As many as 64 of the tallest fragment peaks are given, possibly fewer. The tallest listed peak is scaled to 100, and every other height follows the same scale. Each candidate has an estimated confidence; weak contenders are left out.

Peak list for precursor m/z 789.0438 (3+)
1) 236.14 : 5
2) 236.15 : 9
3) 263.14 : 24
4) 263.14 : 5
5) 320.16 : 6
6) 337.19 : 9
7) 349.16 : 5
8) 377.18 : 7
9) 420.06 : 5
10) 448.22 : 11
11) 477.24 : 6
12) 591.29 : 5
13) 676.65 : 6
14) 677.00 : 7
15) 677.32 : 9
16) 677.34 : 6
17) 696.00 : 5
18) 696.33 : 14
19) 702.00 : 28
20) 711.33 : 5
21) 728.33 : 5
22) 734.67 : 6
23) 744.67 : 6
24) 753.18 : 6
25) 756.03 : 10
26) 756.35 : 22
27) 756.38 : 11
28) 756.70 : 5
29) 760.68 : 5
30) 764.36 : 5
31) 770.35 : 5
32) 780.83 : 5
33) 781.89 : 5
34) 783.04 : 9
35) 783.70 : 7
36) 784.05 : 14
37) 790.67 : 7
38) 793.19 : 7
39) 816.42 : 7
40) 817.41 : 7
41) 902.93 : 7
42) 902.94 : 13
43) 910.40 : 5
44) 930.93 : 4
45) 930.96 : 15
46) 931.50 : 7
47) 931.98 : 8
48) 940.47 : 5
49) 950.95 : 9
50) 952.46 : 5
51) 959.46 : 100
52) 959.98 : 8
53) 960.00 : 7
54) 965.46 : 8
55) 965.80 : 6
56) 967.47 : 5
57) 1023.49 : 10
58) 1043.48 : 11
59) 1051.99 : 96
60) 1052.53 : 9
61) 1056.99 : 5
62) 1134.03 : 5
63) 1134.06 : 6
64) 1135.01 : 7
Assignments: 816.42 y14++, 930.96 y17++, 959.46 y18++, 1023.49 y19++, 1051.99 y20++, 263.14 b2, 320.16 b3, 448.22 b4, 950.95 y18-NH3++, 1043.48 y20-NH3++, 783.04 p-H2O+++
Proposed peptide: VYGQGGGDMTQTRVSQEHTSVK, probability 60% / other, probability 40%
Measured neutral mass: 2364.110 Da

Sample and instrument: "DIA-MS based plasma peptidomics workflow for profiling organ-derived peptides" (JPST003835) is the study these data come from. The sample under study is from Mus musculus. Digestion enzyme: none used. The instrument was timsTOF HT.